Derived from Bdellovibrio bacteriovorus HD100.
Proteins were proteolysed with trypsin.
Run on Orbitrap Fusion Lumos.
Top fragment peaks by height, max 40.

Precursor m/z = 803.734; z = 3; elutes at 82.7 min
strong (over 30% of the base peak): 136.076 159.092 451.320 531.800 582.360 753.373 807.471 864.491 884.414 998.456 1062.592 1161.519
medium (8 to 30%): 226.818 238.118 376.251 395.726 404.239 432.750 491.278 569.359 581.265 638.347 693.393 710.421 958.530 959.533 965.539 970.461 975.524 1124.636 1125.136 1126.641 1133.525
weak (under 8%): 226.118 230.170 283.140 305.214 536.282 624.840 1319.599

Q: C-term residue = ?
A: K, that is, lysine.

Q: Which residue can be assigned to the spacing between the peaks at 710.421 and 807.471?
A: It works out to 97.050, which fits proline (P) (residue mass 97.053).

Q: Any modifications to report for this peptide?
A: Modified: yes (a TMTpro tag on the N-terminus and a TMTpro tag on K15).

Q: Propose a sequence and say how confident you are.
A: (tmtpro)-ADFDMNYWPTGPQMK(tmtpro) [secure, 99%]

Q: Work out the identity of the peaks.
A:
451.320,y1 +K(tmtpro)
582.360,y2 +M
710.421,y3 +Q
807.471,y4 +P
404.239,y4++
864.491,y5 +G
432.750,y5++
965.539,y6 +T
1062.592,y7 +P
531.800,y7++
624.840,y8++ +W
376.251,b1 +(tmtpro)-A
491.278,b2 +D
638.347,b3 +F
753.373,b4 +D
884.414,b5 +M
998.456,b6 +N
1161.519,b7 +Y
693.393,y3-NH3
395.726,y4-NH3++
970.461,a6
1133.525,a7
226.118,PQ internal
283.140,GPQ internal
136.076,Y immonium
159.092,W immonium
305.214,tag ion

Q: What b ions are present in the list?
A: b1, b2, b3, b4, b5, b6 and b7.

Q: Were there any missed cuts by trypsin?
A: None.

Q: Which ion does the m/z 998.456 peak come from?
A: Peak at m/z 998.456, assigned b6: the first 6 residues (ADFDMN), charge 1+.